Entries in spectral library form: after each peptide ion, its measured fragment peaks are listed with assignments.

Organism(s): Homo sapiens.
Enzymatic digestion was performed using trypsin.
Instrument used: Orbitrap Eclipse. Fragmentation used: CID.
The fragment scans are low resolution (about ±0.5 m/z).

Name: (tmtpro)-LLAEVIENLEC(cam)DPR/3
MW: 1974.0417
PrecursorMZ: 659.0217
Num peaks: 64
201.07 8
272.17 55 y2
273.14 8
357.17 7
387.21 21 y3
415.89 44 b5++
431.10 11
451.31 7
452.25 8 y7++
472.41 88 b6++
516.87 15 y8++
523.05 40
536.99 61 b7++
537.97 8
546.33 7
547.22 47 y4
548.22 12 y4 isotope
551.11 14
566.30 10
573.40 10 y9++
576.61 15
585.31 13
594.02 51 b8++
595.05 12
602.43 17 b3
614.55 9
615.42 11
623.10 36 y10++
624.08 8
631.26 9
636.64 13
637.60 8
641.18 100
642.19 24
644.30 8
647.29 8
650.58 79 b9++
651.56 8
676.29 75 y5
677.29 25 y5 isotope
706.60 19
715.07 86 b10++
716.02 7
723.54 7
731.46 28 b4
732.51 10 b4 isotope
786.46 9
789.37 18 y6
790.45 9 y6 isotope
795.07 33 b11++
830.57 46 b5
831.53 18 b5 isotope
844.11 42
844.94 10
852.65 24 b12++
886.39 7 y7-NH3
903.36 44 y7
904.44 17 y7 isotope
943.63 28 b6
944.66 13 b6 isotope
1015.39 9 y8-NH3
1032.41 19 y8
1033.43 7 y8 isotope
1072.65 15 b7
Posterior probability: 99%

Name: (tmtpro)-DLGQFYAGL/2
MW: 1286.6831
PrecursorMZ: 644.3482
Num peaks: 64
260.11 3 y3
292.07 1
322.18 2
418.30 2
420.28 1
423.22 8 y4
424.20 2 y4 isotope
433.32 5
451.31 4
453.24 2
500.91 1
505.92 5
514.84 44
522.31 1
528.35 1
531.38 11
533.33 1
536.40 2
541.47 3
549.69 4
550.39 100
551.60 2
563.39 4
564.37 1
570.21 6 y5
571.31 1 y5 isotope
575.23 1
578.88 68
580.19 2
593.52 9
594.47 6
600.44 1
608.24 1
609.08 1
612.97 9
613.96 1
616.44 4
621.38 2
626.31 4
627.37 2
635.35 10 parent-H2O++
669.50 6
697.96 6
706.45 3
707.43 2
718.42 8 b4
719.52 1 b4 isotope
754.57 3
755.45 1
780.04 1
805.15 4
806.06 1
834.68 1
864.59 1
865.47 16 b5
866.56 3 b5 isotope
868.41 2
897.38 1
920.57 1
1028.56 17 b6
1029.54 4 b6 isotope
1099.51 2 b7
1125.54 1
1156.60 3 b8
Posterior probability: 99%